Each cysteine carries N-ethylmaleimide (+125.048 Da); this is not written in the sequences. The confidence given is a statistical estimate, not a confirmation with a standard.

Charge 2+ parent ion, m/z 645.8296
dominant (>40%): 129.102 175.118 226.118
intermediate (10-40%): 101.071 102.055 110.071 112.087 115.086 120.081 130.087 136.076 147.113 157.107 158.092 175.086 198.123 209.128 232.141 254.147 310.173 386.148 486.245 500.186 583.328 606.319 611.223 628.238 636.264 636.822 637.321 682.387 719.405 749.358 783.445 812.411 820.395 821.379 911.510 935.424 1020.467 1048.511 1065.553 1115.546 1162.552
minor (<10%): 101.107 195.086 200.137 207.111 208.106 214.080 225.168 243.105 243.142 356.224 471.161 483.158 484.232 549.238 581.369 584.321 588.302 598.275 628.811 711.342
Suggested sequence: KNIDALSGMEGR
Posterior probability: 99%
Modifications: none
Calculated monoisotopic mass: 1289.6398 Da
Mass error: +3.8 ppm
Explained intensity: 37%
Backbone bonds with an ion: 8 of 11
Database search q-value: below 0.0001
Source protein: Troponin I, cardiac muscle (Tnni3, P23693)
Protein positions: 194-205
Fragment ions:
175.118,y1
232.141,y2
549.238,y5
749.358,y7
820.395,y8
935.424,y9
1048.511,y10
1162.552,y11
243.142,b2
356.224,b3
157.107,y1-H2O
158.092,y1-NH3
226.118,b2-NH3
101.107,a1
636.822,precursor-H2O++
637.321,precursor-NH3++
102.055,imm E
112.087,imm R-NH3

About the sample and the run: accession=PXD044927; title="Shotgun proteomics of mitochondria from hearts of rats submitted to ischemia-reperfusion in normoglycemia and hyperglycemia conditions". Derived from Rattus norvegicus. Study of how hyperglycemia affects heart sensitivity to ischemia-reperfusion. Isolated rat hearts were perfused ex vivo with normoglycemic or hyperglycemic Krebs-Henseleit buffer and submitted to ischemia-reperfusion, and cardiac mitochondria were analysed by label-free shotgun proteomics. Sample details: material: cardiac mitochondria; treatment: ex vivo ischemia-reperfusion; medium: hyperglycemic Krebs-Henseleit buffer. Enzymatic digestion was performed using trypsin. Instrument | Q Exactive HF.